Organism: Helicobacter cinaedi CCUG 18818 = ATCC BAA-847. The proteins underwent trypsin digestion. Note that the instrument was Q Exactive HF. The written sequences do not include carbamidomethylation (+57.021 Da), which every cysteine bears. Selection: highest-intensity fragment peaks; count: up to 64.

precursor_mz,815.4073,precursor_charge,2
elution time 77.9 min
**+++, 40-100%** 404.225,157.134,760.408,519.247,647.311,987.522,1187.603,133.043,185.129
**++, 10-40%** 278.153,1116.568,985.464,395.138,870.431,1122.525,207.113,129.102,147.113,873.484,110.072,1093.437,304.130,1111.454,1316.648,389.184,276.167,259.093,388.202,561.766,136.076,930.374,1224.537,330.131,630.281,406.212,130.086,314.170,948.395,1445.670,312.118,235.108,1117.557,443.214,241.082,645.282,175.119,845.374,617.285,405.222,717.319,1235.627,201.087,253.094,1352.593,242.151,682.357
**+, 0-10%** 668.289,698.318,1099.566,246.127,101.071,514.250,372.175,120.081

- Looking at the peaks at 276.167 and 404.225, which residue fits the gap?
  The spacing comes out at 128.058. That corresponds to glutamine (Q), residue mass 128.059.

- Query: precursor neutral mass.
  Result 1628.800 Da; calc: (m/z − 1.00728) × 2.

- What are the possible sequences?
  AIEEAENLLQN[Deamidated]QTR [98%]

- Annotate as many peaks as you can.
  175.119 y1+; 276.167 y2+; 404.225 y3+; 519.247 y4+; 647.311 y5+; 873.484 y7+; 987.522 y8+; 1116.568 y9+; 1187.603 y10+; 1316.648 y11+; 185.129 b2+; 314.170 b3+; 443.214 b4+; 514.250 b5+; 870.431 b8+; 630.281 y5-NH3+; 157.134 a2+; 201.087 int(EA); 241.082 int(EE-H2O); 242.151 int(LQ); 259.093 int(EE); 312.118 int(EEA-H2O); 330.131 int(EEA); 372.175 int(IEE); 101.071 immonium Q

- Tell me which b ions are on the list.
  b2, b3, b4, b5 and b8.